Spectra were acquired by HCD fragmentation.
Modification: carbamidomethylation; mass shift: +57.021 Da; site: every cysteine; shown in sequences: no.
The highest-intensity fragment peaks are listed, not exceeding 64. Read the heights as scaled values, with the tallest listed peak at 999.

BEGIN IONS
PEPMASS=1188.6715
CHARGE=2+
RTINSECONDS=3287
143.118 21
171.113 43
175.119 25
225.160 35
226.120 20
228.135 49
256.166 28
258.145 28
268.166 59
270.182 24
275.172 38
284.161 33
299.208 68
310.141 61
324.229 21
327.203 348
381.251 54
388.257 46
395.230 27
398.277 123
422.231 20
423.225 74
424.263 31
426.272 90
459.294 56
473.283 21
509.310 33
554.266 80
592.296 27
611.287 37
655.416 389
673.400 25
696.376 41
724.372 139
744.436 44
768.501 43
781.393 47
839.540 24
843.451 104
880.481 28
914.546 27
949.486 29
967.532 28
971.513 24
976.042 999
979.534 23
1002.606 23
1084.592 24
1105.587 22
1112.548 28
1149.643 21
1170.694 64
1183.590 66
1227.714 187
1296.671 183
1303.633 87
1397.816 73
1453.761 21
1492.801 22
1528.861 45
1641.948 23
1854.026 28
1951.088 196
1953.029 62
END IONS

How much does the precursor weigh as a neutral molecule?
M = (m/z − 1.00728) × 2 = 2375.328 Da.

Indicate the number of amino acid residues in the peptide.
Peptide length = 24 residues.

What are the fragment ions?
a2 143.118 | b2 171.113 | int(GPA) 226.120 | int(GIG) 228.135 | int(VVG) 256.166 | y2-NH3 258.145 | int(IGP) 268.166 | b3 270.182 | y2 275.172 | a4 299.208 | int(PPD) 310.141 | b4 327.203 | int(AIPV) 381.251 | y3 388.257 | a5 398.277 | int(PPDI) 423.225 | b5 426.272 | y4 459.294 | int(PVALQ) 509.310 | int(PPDIM) 554.266 | int(PPDIMG) 611.287 | y6 655.416 | y7 768.501 | y8 839.540 | y19-NH3 2+ 967.532 | y19 2+ 976.042 | b10 979.534 | y9 1002.606 | b12 1149.643 | y11 1170.694 | y12 1227.714 | y14 1397.816 | y15 1528.861 | y16 1641.948 | y18 1854.026 | y19 1951.088

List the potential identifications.
AVVGVPPDIMGIGPAYAIPVALQK
Posterior probability: 99%